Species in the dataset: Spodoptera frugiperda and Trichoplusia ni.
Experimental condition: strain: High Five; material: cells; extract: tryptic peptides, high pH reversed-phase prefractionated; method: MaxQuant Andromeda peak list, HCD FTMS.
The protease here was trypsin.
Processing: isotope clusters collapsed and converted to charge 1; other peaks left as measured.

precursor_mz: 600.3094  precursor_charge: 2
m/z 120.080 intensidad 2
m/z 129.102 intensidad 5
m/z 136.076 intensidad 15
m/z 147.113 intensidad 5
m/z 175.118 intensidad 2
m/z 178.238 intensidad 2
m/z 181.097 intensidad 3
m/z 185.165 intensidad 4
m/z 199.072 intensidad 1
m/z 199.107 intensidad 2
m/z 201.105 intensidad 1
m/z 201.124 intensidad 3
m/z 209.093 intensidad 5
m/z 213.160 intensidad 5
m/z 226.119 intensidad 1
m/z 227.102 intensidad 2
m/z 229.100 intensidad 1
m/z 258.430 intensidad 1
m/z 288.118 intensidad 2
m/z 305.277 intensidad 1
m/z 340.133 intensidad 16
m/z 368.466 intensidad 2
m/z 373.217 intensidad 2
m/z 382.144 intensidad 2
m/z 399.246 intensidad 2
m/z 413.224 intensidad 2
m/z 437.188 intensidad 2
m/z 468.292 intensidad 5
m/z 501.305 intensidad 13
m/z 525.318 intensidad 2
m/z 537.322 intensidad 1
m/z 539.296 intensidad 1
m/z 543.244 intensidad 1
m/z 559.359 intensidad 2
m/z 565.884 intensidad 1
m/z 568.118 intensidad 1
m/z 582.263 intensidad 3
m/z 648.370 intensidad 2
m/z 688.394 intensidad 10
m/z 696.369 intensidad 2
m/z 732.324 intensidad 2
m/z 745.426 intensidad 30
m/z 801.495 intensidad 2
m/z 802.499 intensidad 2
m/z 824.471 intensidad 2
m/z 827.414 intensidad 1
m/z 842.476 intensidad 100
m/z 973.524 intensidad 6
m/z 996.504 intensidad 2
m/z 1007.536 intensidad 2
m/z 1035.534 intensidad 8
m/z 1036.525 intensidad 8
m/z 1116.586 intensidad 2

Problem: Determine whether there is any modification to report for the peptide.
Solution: No, nothing to report.

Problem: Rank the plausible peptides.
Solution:
#1 EPMPPFPASVK, high, 99%

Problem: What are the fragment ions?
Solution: y1 147.113, y5 501.305, y6 648.370, y7 745.426, y7^2 373.217, y8 842.476, y9 973.524, b2 227.102, y1-H2O 129.102, y8-H2O 824.471, y8-NH3^2 413.224, b2-H2O 209.093, b3-H2O 340.133, b4-H2O 437.188, a2 199.107, int(PM-CO) 201.105, int(PM) 229.100, imm(F) 120.080

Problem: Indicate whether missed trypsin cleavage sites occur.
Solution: None were missed.

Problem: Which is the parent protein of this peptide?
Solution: Gephyrin (LOC118274458, A0A9R0DCC4, Spodoptera frugiperda), residues 238 to 248; it is shared, with other genes numbering 2.

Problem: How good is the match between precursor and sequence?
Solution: Since the calculated m/z is 600.3101, the error works out to -1.2 ppm.

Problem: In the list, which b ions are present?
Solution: b2.